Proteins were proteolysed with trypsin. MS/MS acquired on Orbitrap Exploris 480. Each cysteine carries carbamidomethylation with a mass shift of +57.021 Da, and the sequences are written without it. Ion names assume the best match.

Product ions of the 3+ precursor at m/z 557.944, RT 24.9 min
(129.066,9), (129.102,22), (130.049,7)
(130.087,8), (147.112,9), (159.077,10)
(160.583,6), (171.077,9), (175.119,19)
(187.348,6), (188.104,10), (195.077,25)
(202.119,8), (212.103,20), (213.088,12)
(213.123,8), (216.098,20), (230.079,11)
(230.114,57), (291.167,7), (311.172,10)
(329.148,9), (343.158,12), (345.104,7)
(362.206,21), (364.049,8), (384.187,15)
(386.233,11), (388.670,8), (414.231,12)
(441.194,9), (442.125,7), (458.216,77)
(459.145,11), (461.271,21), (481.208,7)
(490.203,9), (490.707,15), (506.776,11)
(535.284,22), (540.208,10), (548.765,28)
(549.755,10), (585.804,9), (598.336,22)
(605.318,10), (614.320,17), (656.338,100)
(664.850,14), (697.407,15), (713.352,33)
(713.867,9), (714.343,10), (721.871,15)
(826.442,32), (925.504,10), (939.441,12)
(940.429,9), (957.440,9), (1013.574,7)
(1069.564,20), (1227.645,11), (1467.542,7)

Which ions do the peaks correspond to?
- y14-NH3++, 656.338
- b2+, 230.114
- y15-NH3++, 713.352
- y8+, 826.442
- y11++, 535.284
- y6+, 598.336
- y1-H2O+, 129.102
- y4+, 362.206
- y5+, 461.271
- y11+, 1069.564
- NT internal, 216.098
- b2-H2O+, 212.103
- y13++, 614.320
- y7+, 697.407
- y15++, 721.871
- y14++, 664.850
- b2-NH3+, 213.088
- y13+, 1227.645
- y10++, 506.776
- y13-H2O++, 605.318
- NT-CO internal, 188.104
- TG internal, 159.077
- y9+, 925.504
- y1+, 147.112
- y12++, 585.804
- b10-H2O+, 957.440
- y1-NH3+, 130.087
- a2+, 202.119
- y3+, 291.167

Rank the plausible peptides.
TQNTGTGSVEVHVASGK
Estimated probability: 90%

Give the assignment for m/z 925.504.
The peak at m/z 925.504 belongs to y9+, i.e. the last 9 residues (VEVHVASGK), charge 1+.